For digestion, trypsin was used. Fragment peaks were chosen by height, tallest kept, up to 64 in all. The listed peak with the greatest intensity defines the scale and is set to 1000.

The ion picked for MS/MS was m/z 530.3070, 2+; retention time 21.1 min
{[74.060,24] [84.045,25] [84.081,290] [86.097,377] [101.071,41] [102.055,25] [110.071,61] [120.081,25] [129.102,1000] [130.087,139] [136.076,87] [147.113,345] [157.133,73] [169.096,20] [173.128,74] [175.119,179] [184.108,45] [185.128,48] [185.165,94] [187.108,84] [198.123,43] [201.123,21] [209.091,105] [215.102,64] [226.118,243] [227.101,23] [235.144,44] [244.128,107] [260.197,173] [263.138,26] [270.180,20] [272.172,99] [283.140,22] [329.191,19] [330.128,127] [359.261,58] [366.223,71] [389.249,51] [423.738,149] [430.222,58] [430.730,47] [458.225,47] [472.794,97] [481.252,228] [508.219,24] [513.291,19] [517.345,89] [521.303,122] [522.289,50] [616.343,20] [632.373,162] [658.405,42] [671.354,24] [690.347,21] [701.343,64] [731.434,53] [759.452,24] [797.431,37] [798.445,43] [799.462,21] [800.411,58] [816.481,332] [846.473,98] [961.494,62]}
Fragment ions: y1 +K = 147.11, y2 +L = 260.20, y3 +V = 359.26, y6 +EAV = 658.41, y7 +T = 759.45, y8 +G = 816.48, y9²⁺ +K = 472.79, b2 +DK = 244.13, b7 = 701.34, b8 +V = 800.41, y1-H2O = 129.10, y1-NH3 = 130.09, y8-NH3 = 799.46, b2-H2O = 226.12, b2-NH3 = 227.10, b3-H2O = 283.14, prec-H2O²⁺ = 521.30, internal-AVV = 270.18, imm T = 74.06, imm E-H2O = 84.05, imm K-NH3 = 84.08, imm L/I = 86.10, imm E = 102.06
Proposed sequence: DKGTEAVVLK
Confidence: secure
Also possible: none
Chemical formula: C46H82N12O16
Calculated mass: 1058.5972 Da
Matched intensity: 57%
Bonds covered: 7 of 9
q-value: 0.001
Stretches of unproven order: E5-V7